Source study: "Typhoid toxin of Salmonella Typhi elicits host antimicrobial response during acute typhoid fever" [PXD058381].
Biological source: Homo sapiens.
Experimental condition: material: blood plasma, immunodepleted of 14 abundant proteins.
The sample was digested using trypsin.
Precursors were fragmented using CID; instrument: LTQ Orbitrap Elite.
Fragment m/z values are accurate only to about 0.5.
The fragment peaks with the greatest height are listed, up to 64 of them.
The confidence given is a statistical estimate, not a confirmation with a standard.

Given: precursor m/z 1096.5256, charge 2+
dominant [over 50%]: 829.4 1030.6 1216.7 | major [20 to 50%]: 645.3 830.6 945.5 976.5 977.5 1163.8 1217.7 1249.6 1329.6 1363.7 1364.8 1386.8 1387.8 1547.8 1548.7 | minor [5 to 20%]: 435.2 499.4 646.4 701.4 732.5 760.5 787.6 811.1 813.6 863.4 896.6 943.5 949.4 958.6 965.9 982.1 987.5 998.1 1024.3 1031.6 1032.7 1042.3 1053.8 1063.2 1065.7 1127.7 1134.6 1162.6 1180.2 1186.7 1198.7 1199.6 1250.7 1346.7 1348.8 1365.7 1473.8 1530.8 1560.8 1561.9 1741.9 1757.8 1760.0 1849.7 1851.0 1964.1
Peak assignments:
435.2  y3
645.3  y5
646.4  y5 isotope
701.4  b6-H2O
732.5  y6
829.4  y7
830.6  y7 isotope
863.4  b8
943.5  y8
958.6  b9-H2O
976.5  b9
977.5  b9 isotope
982.1  y17^2+
1030.6  y9
1031.6  y9 isotope
1032.7  y18^2+
1134.6  a10
1162.6  b10
1198.7  y10-H2O
1216.7  y10
1217.7  y10 isotope
1249.6  b11
1250.7  b11 isotope
1329.6  y11
1346.7  b12-NH3
1363.7  b12
1364.8  b12 isotope
1386.8  y12
1387.8  y12 isotope
1473.8  y13
1530.8  b14-NH3
1547.8  b14
1560.8  y14
1561.9  y14 isotope
1757.8  b16
Peptide: KTIC[+57.0215]ESSGIWSNPSPIC[+57.0215]QK
Est. probability: 99%
PTMs: carbamidomethylation on C4 and carbamidomethylation on C17; Calculated mass: 2191.0402 Da; Error: -1.6 ppm; Matched intensity: 72%; Bonds covered: 13 of 18; Source protein: L-selectin (SELL, P14151); Taxon: Homo sapiens